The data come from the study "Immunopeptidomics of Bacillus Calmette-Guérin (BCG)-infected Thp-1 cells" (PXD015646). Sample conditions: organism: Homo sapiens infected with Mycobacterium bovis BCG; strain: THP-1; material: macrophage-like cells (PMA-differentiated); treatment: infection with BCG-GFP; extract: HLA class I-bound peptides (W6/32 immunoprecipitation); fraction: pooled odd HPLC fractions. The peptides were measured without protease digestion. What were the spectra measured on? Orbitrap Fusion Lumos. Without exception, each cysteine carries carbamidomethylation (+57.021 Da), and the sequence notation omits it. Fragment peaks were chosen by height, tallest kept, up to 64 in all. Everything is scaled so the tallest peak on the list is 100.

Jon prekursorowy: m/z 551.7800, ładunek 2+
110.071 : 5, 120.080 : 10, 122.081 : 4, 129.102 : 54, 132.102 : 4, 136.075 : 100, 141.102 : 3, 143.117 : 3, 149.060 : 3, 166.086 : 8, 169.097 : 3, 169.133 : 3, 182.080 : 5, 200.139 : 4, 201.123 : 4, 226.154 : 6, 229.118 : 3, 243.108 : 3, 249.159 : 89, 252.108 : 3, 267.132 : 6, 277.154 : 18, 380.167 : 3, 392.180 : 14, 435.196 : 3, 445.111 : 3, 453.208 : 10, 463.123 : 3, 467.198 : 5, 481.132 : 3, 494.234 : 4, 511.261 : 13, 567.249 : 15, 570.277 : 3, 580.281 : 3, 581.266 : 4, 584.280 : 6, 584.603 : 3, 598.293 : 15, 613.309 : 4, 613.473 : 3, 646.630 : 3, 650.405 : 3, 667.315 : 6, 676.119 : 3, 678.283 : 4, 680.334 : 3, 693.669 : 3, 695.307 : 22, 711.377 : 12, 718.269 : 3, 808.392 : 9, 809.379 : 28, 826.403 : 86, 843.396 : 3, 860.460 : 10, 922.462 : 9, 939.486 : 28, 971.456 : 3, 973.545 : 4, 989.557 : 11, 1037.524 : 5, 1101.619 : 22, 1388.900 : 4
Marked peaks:
110.071,immonium H
132.102,y1
136.075,immonium Y
201.123,internal LS
229.118,internal LD
243.108,internal NQ
249.159,a2
252.108,internal HN
277.154,b2
380.167,internal HNQ
392.180,b3
453.208,internal DLSH
467.198,internal SHNQ
494.234,y4-NH3
511.261,y4
580.281,y5-H2O
581.266,y5-NH3
598.293,y5
711.377,y6
808.392,y7-H2O
809.379,y7-NH3
826.403,y7
843.396,b7
922.462,y8-NH3
939.486,y8
971.456,b8
Ranked matches:
#1 YLDLSHNQL - confident
Modifications: none; Theoretical neutral mass: 1101.5455 Da; Precursor error: -0.0 ppm; Intensity explained: 64%; Cleavages seen: 7 of 8; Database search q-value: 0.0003; Measured neutral mass: 1101.545 Da